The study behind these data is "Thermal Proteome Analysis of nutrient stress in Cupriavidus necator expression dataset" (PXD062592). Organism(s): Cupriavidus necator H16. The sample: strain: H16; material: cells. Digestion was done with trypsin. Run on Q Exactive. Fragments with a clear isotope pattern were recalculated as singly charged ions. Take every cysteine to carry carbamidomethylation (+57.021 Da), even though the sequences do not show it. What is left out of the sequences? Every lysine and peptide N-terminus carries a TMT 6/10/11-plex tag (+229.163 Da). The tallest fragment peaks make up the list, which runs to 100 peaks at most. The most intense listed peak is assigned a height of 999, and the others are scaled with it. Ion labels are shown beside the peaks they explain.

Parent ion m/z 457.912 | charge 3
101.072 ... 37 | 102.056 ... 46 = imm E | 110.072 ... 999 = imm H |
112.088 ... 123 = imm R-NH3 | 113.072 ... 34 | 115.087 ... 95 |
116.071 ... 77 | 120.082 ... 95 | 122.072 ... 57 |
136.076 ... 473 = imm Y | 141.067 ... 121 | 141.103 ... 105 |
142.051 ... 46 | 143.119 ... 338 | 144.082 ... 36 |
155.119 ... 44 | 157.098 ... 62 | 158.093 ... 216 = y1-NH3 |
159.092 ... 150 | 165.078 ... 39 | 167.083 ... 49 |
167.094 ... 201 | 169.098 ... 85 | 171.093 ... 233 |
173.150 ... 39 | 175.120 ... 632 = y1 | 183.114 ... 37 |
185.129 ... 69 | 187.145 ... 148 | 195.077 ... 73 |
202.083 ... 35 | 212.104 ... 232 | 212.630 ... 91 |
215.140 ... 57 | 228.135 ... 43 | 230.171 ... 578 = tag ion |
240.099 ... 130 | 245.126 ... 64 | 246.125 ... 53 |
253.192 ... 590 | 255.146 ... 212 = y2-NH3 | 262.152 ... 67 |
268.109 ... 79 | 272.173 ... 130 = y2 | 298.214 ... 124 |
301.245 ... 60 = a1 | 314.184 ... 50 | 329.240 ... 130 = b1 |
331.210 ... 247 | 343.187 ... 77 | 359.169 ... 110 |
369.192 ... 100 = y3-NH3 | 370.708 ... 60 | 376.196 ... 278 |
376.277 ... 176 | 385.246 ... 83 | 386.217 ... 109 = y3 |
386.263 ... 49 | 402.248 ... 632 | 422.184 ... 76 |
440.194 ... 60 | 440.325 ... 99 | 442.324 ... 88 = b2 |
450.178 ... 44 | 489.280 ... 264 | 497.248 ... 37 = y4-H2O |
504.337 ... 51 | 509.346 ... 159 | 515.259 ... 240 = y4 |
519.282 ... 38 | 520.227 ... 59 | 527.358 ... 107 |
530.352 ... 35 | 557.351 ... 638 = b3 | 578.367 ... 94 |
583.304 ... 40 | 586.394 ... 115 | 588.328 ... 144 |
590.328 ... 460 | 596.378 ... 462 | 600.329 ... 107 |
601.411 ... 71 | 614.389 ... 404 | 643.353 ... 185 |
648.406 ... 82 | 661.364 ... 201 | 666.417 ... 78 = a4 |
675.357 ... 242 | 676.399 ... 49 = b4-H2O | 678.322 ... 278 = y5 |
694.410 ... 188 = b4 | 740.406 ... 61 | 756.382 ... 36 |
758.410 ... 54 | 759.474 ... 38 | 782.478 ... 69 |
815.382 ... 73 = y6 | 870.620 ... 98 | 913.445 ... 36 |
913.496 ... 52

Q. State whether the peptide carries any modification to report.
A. No, none.

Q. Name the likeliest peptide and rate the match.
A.
1. VLDHYENPR	confident

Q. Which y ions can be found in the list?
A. y1, y2, y3, y4, y5 and y6.

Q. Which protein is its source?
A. Iron-sulfur cluster assembly scaffold protein IscU (iscU, Q0KCH1), residues 7 to 15.

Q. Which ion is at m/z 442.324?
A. m/z 442.324 represents b2, namely the first 2 residues (VL), charge 1+.